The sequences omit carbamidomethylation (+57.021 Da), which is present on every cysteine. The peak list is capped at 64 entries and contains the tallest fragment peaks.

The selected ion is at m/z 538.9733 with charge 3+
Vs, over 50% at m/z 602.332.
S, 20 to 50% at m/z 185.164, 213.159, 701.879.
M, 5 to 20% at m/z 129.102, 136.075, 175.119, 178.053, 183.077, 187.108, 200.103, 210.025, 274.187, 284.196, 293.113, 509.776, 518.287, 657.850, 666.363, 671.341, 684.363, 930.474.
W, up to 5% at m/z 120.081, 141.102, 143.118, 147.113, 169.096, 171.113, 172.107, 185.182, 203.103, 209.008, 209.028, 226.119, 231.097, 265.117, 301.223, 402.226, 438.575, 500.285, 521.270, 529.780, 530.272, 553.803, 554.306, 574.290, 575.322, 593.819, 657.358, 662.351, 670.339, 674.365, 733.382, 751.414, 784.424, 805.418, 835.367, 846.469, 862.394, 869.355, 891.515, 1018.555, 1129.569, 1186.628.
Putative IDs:
#1 LVAQPAPQGPRPEVR (0.99)
Backbone bonds with an ion: 9 of 14
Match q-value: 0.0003
From protein: Penicillin amidase family protein (RAM_34450, A0A9R0P314)
Protein's organism: Amycolatopsis mediterranei
Measured neutral mass: 1613.898 Da
Order taken from the database: P7-R11, P12-E13
Matched peaks: {"141.102": "int. PA-CO", "143.118": "int. VA-CO", "169.096": "int. PA", "171.113": "int. VA", "172.107": "int. AQ-CO", "175.119": "y1", "185.164": "a2", "200.103": "int. AQ", "213.159": "b2", "226.119": "int. QP", "274.187": "y2", "284.196": "b3", "500.285": "y4", "509.776": "y9-NH3++", "518.287": "y9++", "553.803": "y10++", "554.306": "y10++ M+1", "593.819": "y11-NH3++", "602.332": "y11++", "657.358": "y12-H2O++", "657.850": "y12-NH3++", "666.363": "y12++", "701.879": "y13++", "751.414": "y14++", "1186.628": "y11-NH3"}

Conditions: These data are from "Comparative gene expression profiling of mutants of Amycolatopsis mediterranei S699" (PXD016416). Sample organism: Amycolatopsis mediterranei S699. Conditions of this sample: material: cells. The protease here was trypsin. The mass spectrometer used for acquisition was Q Exactive.